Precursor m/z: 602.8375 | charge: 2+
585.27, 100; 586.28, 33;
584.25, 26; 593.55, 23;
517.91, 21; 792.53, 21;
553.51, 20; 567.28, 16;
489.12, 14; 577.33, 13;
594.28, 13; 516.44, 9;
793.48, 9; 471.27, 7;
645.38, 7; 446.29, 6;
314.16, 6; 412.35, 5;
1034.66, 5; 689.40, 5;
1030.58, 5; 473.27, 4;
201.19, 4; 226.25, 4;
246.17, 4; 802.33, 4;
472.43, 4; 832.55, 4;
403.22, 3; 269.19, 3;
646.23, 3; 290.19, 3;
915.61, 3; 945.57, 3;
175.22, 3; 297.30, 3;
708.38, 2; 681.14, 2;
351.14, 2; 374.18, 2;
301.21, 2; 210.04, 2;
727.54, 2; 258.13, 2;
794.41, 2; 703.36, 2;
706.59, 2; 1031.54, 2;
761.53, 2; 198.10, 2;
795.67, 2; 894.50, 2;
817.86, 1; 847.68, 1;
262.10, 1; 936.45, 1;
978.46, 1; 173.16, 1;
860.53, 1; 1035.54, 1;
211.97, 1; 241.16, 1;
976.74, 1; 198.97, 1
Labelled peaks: 175.22 [y(1) +R], 290.19 [y(2) +D], 403.22 [y(3) +L], 516.44 [y(4) +L], 645.38 [y(5) +E], 792.53 [y(6) +F], 1034.66 [y(8) +GK[Carbamidomethyl]], 517.91 [y(8)++], 553.51 [y(9)++ +A], 689.40 [b(6)], 915.61 [b(8) +LL], 1030.58 [b(9) +D], 646.23 [y(5) isotope], 793.48 [y(6) isotope], 1031.54 [b(9) isotope], 1035.54 [y(8) isotope]
Putative IDs: {"VAGK[Carbamidomethyl]FELLDR": "85%"}
Mods: carbamidomethylation on K4 | Elemental formula: C54H89N15O16 | Calculated monoisotopic mass: 1203.6612 Da | Residues whose order the peaks leave open: G3-K4

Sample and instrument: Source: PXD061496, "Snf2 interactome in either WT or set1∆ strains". The biological source of the sample is Saccharomyces cerevisiae. Recorded for this sample: material: Snf2-GFP affinity purification; extract: GFP nanobody pull-down, in-gel trypsin digest. Digestion enzyme: trypsin. Acquisition instrument: Orbitrap Fusion. Fragment m/z values are accurate only to about 0.5.